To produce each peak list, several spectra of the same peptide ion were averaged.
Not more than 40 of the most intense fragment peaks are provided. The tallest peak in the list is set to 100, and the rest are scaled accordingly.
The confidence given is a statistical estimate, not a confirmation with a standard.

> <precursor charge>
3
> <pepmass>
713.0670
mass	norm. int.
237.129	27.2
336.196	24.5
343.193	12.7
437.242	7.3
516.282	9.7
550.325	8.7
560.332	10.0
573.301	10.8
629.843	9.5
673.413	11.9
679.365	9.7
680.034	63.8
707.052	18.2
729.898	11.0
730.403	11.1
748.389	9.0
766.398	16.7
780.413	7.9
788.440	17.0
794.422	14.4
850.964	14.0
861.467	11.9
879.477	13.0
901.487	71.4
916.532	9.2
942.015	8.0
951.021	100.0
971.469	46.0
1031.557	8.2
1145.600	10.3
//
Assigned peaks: [(560.33, "y5"), (673.41, "y6 +I"), (788.44, "y7 +D"), (916.53, "y8 +K"), (1031.56, "y9 +D"), (516.28, "y9++"), (1145.60, "y10 +N"), (573.30, "y10++"), (629.84, "y11++ +L"), (729.90, "y13++ +SL"), (794.42, "y14++ +E"), (850.96, "y15++ +L"), (901.49, "y16++ +T"), (951.02, "y17++ +V"), (680.03, "y18+++ +H"), (237.13, "b2 +VH"), (336.20, "b3 +V"), (437.24, "b4 +T"), (550.33, "b5 +L"), (679.37, "b6 +E"), (766.40, "b7 +S"), (879.48, "b8 +L"), (942.02, "y17-H2O++"), (748.39, "b7-H2O"), (861.47, "b8-H2O"), (780.41, "b14-H2O++"), (707.05, "precursor-H2O+++"), (730.40, "y13++ isotope")]
Call: VHVTLESLLNDKDIQATIK
Probability correct: 99%
Alternative assignments: none
Chemical formula: C94H161N25O31
Calculated monoisotopic mass: 2136.1790 Da
Matched intensity: 90%
Cleavages seen: 14 of 18

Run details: The sample was taken from Zea mays. Dissociation method: CID.